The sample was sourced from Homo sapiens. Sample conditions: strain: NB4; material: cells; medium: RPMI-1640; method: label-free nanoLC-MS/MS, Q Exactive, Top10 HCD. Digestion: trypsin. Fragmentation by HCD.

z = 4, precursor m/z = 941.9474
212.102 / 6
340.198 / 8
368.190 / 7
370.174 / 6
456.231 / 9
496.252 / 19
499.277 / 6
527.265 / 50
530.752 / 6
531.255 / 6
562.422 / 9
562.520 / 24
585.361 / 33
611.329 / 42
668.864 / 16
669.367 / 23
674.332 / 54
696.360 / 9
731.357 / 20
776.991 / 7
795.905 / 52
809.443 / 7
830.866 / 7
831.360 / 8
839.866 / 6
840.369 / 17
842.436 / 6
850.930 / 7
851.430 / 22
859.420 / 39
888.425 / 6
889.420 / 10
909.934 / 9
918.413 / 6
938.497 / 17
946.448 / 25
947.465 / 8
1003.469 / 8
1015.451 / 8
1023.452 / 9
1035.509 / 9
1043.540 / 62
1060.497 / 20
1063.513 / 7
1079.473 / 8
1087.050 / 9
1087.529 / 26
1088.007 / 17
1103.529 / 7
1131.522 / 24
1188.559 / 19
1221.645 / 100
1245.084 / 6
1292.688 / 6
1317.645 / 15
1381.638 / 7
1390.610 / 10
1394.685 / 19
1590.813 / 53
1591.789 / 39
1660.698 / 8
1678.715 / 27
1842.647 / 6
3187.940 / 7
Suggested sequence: NRNAAFGQSGGAGSDSNSPGNVQPNSAPSVESHPVLEK as its M+1 isotope, 90%
Calculated monoisotopic mass: 3762.7582 Da
Protein's organism: Homo sapiens
Peaks accounted for: 585.361 y5 | 809.443 y7 | 938.497 y8 | 1221.645 y11 | 611.329 y11 2+ | 1292.688 y12 | 1590.813 y15 | 795.905 y15 2+ | 1043.540 y20 2+ | 1087.050 y21 2+ | 1245.084 y24 2+ | 1103.529 y34 3+ | 456.231 b4 | 527.265 b5 | 674.332 b6 | 731.357 b7 | 859.420 b8 | 946.448 b9 | 1003.469 b10 | 1060.497 b11 | 530.752 b11 2+ | 1131.522 b12 | 1188.559 b13 | 1390.610 b15 | 1678.715 b18 | 839.866 b18 2+ | 1023.452 b22 2+ | 850.930 y16-H2O 2+ | 851.430 y16-NH3 2+ | 1660.698 b18-H2O | 830.866 b18-H2O 2+ | 831.360 b18-NH3 2+ | 499.277 a5 | 212.102 internal PN | 368.190 internal PGNV | 370.174 internal PNSA | 496.252 internal PGNVQ | 531.255 b11 2+ isotope | 840.369 b18 2+ isotope